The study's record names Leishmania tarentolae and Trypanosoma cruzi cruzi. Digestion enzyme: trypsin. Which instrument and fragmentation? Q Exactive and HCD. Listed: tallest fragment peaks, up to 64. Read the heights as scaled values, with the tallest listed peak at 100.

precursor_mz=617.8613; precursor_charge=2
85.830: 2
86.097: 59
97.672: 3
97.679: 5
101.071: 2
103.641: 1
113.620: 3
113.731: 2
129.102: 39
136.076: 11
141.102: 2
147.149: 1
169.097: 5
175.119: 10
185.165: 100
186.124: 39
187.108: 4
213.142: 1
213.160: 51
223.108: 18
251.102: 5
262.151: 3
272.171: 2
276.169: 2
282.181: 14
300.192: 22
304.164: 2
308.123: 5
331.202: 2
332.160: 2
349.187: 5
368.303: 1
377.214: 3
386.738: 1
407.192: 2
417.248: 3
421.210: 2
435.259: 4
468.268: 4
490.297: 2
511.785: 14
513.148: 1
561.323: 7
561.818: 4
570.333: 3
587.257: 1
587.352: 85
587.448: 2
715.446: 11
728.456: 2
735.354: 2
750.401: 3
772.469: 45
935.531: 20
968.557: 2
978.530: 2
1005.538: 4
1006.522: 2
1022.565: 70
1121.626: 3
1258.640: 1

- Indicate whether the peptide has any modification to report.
  No.

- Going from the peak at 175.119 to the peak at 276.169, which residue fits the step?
  Gap: 101.050 | Match: threonine (T) | Residue mass: 101.048

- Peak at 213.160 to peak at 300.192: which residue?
  The gap comes to 87.032. The residue that fits is serine (S), residue mass 87.032.

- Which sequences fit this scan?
  LVSYGKPLTTR
Match probability: 99%

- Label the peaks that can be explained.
  175.119 y(1)+; 276.169 y(2)+; 377.214 y(3)+; 490.297 y(4)+; 587.352 y(5)+; 715.446 y(6)+; 772.469 y(7)+; 386.738 y(7)++; 935.531 y(8)+; 468.268 y(8)++; 1022.565 y(9)+; 511.785 y(9)++; 1121.626 y(10)+; 561.323 y(10)++; 213.160 b(2)+; 300.192 b(3)+; 1005.538 y(9)-NH3+; 282.181 b(3)-H2O+; 185.165 a(2)+; 169.097 internal VS-H2O; 186.124 internal GK; 187.108 internal VS; 223.108 internal SY-CO; 251.102 internal SY; 308.123 internal SYG; 349.187 internal YGK; 407.192 internal VSYG; 86.097 Imm-L/I; 136.076 Imm-Y

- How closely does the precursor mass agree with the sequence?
  The theoretical m/z is 617.8613, which gives an error of -0.1 ppm.

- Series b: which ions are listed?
  b2 and b3.